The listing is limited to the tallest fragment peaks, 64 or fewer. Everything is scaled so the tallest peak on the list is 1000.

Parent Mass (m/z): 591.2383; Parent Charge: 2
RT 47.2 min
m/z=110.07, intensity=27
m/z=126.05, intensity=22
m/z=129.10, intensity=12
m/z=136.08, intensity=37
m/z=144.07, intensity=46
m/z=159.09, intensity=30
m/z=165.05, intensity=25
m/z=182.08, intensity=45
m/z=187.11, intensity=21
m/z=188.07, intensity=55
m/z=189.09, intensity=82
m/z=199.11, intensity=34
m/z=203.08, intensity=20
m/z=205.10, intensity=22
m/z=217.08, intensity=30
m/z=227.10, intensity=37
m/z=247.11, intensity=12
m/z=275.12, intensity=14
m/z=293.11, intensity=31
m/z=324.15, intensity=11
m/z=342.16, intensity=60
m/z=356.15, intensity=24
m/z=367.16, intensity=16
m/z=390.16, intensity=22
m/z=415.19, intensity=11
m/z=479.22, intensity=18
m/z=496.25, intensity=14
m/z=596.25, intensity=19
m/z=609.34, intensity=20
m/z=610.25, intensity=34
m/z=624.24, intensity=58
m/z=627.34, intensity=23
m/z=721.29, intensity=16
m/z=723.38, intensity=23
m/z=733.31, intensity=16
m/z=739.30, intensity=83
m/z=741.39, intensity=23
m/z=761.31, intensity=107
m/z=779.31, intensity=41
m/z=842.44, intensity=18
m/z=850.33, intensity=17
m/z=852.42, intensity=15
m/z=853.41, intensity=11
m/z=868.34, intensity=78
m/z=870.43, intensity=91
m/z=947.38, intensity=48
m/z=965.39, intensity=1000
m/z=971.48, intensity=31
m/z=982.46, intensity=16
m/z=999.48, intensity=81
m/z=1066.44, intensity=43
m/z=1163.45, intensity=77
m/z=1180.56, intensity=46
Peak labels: y1 (205.10), y2 (342.16), y3 (479.22), y4 (610.25), y5 (739.30), y6 (868.34), y7 (965.39), y8 (1066.44), b2 (217.08), y2-H2O (324.15), y5-H2O (721.29), y6-H2O (850.33), y7-H2O (947.38), a2 (189.09), internal TP (199.11), internal PE (227.10), internal HH (275.12), internal PEE (356.15), internal PEEMH (624.24), internal PEEMHH (761.31), immonium H (110.07), immonium W (159.09)
First choice: DTPEEMHHW (prob. 0.99)
Mods: none
Chemical formula: C51H68N14O17S
Intensity explained: 67%
Source protein: Unconventional myosin-X (MYO10, Q9HD67)
Position in protein: 1367-1375
Taxon: Homo sapiens
Precursor neutral mass: 1180.462 Da

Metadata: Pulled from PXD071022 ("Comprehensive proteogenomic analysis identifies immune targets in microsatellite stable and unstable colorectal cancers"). Sample species: Homo sapiens. No protease was used to prepare these peptides. Instrument for these spectra: Orbitrap Ascend.